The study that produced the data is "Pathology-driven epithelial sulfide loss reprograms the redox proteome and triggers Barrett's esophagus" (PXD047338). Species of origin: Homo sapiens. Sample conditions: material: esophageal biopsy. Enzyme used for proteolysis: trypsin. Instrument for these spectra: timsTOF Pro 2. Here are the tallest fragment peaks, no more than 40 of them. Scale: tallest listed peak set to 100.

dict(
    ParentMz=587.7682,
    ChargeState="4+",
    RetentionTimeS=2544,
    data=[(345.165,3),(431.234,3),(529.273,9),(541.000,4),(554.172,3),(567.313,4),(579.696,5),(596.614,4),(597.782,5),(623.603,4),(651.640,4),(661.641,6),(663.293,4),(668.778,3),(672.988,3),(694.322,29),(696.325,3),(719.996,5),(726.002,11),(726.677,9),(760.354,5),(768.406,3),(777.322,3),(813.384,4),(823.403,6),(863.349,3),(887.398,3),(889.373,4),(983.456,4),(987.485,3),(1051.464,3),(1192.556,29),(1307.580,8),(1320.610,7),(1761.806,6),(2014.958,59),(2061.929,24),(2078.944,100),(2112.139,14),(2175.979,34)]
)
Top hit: DGPPLRGSNM[Oxidation]DFREPTEEER
How sure: fairly confident
Other candidates: none close
Chemical formula: C96H150N30O37S; Calculated mass: 2347.0499 Da; Mass error: -2.6 ppm; Matched intensity: 63%; Backbone bonds with an ion: 8 of 19; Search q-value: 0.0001; Protein match: Eukaryotic translation initiation factor 4H (EIF4H, Q15056); Protein positions: 186-205; Organism: Homo sapiens; Precursor neutral mass: 2347.044 Da
Peak assignments:
663.293 y5
760.354 y6
889.373 y7
1192.556 y9
1307.580 y10
623.603 y15^3+
2078.944 y17
2175.979 y18
726.002 y18^3+
2014.958 y17-64
2061.929 y17-17